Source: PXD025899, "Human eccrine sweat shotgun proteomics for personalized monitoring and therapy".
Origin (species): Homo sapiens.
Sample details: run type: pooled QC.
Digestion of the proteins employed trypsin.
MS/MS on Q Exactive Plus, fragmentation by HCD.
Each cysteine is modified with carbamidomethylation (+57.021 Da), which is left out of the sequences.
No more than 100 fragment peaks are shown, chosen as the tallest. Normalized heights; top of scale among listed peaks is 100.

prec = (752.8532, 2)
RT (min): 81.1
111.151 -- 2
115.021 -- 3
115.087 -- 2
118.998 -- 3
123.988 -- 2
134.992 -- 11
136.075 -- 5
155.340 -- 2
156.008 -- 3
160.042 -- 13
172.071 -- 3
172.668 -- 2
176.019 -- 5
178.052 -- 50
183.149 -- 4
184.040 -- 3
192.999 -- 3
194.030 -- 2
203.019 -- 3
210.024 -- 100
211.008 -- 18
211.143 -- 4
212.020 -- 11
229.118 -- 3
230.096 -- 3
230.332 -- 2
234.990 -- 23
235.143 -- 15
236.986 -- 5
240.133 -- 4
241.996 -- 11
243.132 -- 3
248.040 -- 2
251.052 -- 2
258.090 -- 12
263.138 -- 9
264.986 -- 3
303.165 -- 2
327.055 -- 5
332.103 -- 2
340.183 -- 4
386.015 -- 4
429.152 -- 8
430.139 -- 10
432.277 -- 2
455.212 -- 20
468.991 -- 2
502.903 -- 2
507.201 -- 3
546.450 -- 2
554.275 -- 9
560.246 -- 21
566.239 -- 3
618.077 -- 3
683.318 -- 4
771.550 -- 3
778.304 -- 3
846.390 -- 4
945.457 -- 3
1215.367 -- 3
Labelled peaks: y3 +GNI (303.165); y5 +PC (560.246); b2 +YV (263.138); b7 (846.390); b8 +V (945.457); y2-NH3 (229.118); a2 (235.143); Imm-Y (136.075)
Best match: YVEPIEDVPCGNI
ID confidence: medium
Other possibilities: none